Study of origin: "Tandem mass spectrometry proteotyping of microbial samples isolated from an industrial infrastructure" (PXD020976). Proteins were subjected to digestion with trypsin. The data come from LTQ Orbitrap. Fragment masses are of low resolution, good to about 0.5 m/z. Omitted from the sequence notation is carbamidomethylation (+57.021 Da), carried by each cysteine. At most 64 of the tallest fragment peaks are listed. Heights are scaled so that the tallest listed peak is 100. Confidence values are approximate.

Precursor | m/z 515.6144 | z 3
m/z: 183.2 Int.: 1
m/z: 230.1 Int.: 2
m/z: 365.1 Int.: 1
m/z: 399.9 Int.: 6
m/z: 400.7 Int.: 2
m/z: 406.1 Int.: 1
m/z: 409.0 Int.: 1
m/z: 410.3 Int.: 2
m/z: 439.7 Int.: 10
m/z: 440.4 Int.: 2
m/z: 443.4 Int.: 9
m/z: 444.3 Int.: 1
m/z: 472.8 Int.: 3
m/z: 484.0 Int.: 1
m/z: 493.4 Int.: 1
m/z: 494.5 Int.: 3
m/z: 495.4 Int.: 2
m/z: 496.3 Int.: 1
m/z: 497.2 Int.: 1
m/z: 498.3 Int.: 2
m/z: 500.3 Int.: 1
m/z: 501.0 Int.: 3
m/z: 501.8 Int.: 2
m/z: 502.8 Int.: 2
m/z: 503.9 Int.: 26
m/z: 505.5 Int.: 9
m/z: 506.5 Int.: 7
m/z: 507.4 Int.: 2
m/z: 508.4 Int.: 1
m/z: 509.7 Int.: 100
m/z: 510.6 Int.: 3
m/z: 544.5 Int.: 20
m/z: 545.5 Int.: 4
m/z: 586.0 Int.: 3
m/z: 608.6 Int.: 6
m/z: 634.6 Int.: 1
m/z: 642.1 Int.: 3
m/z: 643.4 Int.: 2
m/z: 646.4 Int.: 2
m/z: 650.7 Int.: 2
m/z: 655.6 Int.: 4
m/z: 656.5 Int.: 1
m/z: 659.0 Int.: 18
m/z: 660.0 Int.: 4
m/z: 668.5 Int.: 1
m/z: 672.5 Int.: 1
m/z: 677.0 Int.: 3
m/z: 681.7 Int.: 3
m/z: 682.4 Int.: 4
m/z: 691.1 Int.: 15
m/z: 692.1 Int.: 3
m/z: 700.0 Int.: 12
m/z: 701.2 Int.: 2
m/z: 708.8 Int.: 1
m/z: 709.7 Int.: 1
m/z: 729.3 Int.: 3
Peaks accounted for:
y7 729.3
y10++ 544.5
y12++ 659.0
y12+++ 439.7
b13++ 700.0
y8++ or b12+++ 443.4
precursor-H2O+++ 509.7
Proposed peptide: EVTKSDRPELTAAK, 99%
Molecular formula: C65H113N19O24; Precursor error: +0.5 ppm; Explained intensity: 52%; Precursor neutral mass: 1543.821 Da; Residues the ladder does not order: E1-V2, T3-K4, S5-R7, P8-A13